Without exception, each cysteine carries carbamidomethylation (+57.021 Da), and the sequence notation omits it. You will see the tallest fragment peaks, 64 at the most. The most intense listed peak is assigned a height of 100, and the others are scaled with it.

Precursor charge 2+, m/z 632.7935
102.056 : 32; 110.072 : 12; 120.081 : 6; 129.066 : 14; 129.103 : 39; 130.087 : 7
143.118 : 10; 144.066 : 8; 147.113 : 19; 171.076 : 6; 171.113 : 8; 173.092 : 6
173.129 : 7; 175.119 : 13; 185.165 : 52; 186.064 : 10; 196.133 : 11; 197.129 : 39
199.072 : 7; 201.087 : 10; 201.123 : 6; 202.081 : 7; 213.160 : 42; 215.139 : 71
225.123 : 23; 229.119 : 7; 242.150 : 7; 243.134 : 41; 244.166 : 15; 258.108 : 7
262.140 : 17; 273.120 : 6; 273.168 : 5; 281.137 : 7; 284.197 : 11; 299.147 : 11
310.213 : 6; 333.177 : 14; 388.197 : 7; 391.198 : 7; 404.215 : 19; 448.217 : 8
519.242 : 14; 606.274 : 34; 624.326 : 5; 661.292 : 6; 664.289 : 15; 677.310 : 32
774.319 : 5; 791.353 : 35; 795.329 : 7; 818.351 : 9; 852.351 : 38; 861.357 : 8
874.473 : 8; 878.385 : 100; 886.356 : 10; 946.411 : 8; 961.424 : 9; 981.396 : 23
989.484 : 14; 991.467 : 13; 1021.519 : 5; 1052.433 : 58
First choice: VLAEGMSEGSER (99%)
Modifications: none
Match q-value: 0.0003
Protein: FAD-dependent oxidoreductase (GPY51_15600, A0A6L9JLU4)
Order not shown by the fragments: V1-L2, S7-E8
Fragment assignments:
- 175.119: y_1
- 391.198: y_3
- 448.217: y_4
- 664.289: y_6
- 795.329: y_7
- 852.351: y_8
- 981.396: y_9
- 1052.433: y_10
- 213.160: b_2
- 284.197: b_3
- 961.424: b_10
- 185.165: a_2
- 258.108: int(AEG)
- 102.056: immonium E

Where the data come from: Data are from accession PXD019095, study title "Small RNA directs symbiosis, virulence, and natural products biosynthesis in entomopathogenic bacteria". This sample is of Photorhabdus laumondii origin. The study examines how the Hfq-dependent small RNA ArcZ controls specialized metabolite production in entomopathogenic bacteria by base-pairing with the mRNA of the repressor HexA. Label-free proteomics of bacterial cell pellets was used alongside transcriptomics to describe the regulon. Peptides were produced with trypsin as the protease. Measured on Q Exactive.